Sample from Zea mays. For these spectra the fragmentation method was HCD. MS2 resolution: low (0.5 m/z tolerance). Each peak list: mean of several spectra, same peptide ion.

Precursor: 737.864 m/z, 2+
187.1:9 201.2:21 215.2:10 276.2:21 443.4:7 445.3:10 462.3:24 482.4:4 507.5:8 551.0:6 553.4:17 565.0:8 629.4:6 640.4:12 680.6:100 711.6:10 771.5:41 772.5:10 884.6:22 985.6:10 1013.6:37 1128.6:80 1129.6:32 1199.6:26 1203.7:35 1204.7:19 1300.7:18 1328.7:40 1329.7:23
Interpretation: DRPAISMLEDAEK
Estimated probability: 0.99
Calculated monoisotopic mass: 1473.7133 Da
Bonds covered: 10 of 12
Residues the ladder does not order: P3-I5
Peak identities:
  276.2 y2
  445.3 y4-NH3
  462.3 y4
  507.5 b9(2+)
  553.4 b5
  565.0 b10(2+)
  640.4 b6
  680.6 y12(2+)
  771.5 b7
  772.5 b7+i
  884.6 b8
  985.6 a9
  1013.6 b9
  1128.6 b10
  1129.6 b10+i
  1199.6 b11
  1203.7 y11
  1204.7 y11+i
  1300.7 a12
  1328.7 b12
  1329.7 b12+i